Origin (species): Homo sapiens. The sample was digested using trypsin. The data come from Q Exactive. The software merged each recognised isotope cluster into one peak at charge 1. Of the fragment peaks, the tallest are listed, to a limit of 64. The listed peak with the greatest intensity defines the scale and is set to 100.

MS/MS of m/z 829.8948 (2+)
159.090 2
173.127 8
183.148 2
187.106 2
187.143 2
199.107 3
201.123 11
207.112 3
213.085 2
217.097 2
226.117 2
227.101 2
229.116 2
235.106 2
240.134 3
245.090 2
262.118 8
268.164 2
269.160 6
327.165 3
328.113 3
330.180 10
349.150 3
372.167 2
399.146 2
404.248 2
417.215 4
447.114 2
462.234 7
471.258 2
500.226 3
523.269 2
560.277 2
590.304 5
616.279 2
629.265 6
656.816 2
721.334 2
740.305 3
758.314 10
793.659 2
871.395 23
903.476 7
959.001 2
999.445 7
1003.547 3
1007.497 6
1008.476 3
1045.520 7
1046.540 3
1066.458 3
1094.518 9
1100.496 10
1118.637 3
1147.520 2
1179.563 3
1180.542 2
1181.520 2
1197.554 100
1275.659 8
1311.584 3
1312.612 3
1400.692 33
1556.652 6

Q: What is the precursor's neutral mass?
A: Subtract 1.00728 from the m/z and multiply the result by 2: 1657.775 Da.

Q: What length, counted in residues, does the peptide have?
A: Residues: 14.

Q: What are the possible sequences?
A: {"LSFNPTQLEEQCHI": 0.99}

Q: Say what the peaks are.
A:
- y2, 269.160
- y3, 372.167
- y4, 500.226
- y5, 629.265
- y6, 758.314
- y7, 871.395
- y8, 999.445
- y9, 1100.496
- y10, 1197.554
- y11, 1311.584
- b2, 201.123
- b4, 462.234
- y6-18, 740.305
- y10-18, 1179.563
- y10-17, 1180.542
- y12-17^2, 721.334
- b3-18, 330.180
- a2, 173.127
- int PT, 199.107
- int SF-28, 207.112
- int SF-18, 217.097
- int SF, 235.106
- int FN, 262.118
- int PTQ, 327.165
- int SFN, 349.150

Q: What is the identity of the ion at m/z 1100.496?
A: The ion at m/z 1100.496 is y9, corresponding to the last 9 residues (TQLEEQCHI), charge 1+.